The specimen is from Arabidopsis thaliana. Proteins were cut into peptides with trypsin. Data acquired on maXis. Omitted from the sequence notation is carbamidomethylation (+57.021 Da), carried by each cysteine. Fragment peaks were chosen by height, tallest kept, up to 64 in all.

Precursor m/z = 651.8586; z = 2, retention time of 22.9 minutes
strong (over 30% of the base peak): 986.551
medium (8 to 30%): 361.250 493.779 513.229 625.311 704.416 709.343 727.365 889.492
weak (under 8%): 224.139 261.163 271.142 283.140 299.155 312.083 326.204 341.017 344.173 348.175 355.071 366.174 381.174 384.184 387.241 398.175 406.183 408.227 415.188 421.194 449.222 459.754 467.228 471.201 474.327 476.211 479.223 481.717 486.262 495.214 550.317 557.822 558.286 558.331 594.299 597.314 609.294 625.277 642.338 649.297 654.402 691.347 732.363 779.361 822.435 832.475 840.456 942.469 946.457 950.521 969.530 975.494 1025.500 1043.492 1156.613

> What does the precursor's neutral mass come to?
It is 1301.703 Da, since (m/z − 1.00728) × 2 gives that value.

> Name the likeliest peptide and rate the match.
#1 MGKPGQTEITLK (firm, 99%)

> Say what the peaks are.
y4 = 474.33 | y6 = 704.42 | y7 = 832.48 | y8 = 889.49 | y9 = 986.55 | y9^2+ = 493.78 | y10^2+ = 557.82 | b9 = 942.47 | y7-NH3^2+ = 408.23 | y9-NH3 = 969.53 | b3-H2O = 299.16 | b10-H2O = 1025.50 | PGQ internal = 283.14 | PGQT internal = 384.18 | PGQTE internal = 513.23

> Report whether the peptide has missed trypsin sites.
No.

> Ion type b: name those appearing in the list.
b9.